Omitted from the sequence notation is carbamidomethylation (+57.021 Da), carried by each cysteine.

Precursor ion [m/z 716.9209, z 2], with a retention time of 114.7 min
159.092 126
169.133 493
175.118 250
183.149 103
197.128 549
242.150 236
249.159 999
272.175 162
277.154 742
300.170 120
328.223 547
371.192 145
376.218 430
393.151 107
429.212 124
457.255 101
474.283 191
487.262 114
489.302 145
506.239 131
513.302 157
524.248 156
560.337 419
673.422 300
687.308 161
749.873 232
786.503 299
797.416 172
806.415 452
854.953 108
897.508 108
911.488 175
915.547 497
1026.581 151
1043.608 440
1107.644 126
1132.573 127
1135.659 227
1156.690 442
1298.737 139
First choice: LYLQELIAITQK
Reliability: 0.99
Mods: none
Calculated monoisotopic mass: 1431.8337 Da
Matched intensity: 50%
Bonds covered: 8 of 11
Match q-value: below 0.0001
Protein match: Proteasome adapter and scaffold protein ECM29 (Ecpas, A0A9J7JAL6)
Location: 1523-1534
Identified fragments:
  242.15 internal-LQ
  249.16 a2
  277.15 b2
  371.19 internal-LQE
  376.22 y3
  489.30 y4
  513.30 y9-H2O++
  560.34 y5
  673.42 y6
  786.50 y7
  915.55 y8
  1026.58 y9-NH3
  1043.61 y9
  1156.69 y10

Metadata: Sample source (organism): Cricetulus griseus. Recorded for this sample: strain: CHO-K1 (monoclonal antibody producing); material: cells; medium: SFM-II; treatment: 37 °C (no shift). Proteins were proteolysed with trypsin. Instrument: Orbitrap Eclipse (fragmentation by HCD).